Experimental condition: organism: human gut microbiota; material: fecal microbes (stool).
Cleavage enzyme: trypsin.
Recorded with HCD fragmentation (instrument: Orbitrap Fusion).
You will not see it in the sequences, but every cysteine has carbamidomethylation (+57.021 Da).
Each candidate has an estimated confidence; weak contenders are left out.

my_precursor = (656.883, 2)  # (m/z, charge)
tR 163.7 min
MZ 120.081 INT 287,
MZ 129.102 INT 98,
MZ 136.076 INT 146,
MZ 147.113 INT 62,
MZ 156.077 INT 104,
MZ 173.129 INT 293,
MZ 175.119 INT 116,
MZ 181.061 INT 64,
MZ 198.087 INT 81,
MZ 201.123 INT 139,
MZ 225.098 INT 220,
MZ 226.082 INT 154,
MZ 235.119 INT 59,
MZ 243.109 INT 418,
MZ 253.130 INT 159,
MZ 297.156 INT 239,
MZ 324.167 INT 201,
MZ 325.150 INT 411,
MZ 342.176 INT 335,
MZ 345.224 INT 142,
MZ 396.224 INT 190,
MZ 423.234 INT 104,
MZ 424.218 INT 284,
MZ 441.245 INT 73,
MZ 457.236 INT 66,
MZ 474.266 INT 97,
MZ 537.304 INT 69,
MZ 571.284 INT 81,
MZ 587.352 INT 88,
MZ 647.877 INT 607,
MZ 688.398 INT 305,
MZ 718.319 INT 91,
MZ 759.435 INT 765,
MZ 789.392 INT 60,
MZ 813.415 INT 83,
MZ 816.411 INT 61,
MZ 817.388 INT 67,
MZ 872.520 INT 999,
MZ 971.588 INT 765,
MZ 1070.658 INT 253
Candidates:
#1 QNVVLATIEGLR (0.99)
Modified residues: none
Molecular formula: C57H101N17O18
Monoisotopic mass: 1311.7510 Da
Share of listed intensity explained: 73%
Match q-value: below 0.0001
Measured neutral mass: 1311.751 Da
Marked peaks: y8 872.520, y9 971.588, y7 759.435, precursor-H2O^2 647.877, b2 243.109, b3-NH3 325.150, b3 342.176, y6 688.398, b4-NH3 424.218, y10 1070.658, b2-H2O 225.098, b3-H2O 324.167, b2-NH3 226.082, y3 345.224, y1 175.119, b4-H2O 423.234, y4 474.266, y5 587.352, b4 441.245, b5-NH3 537.304, y4-NH3 457.236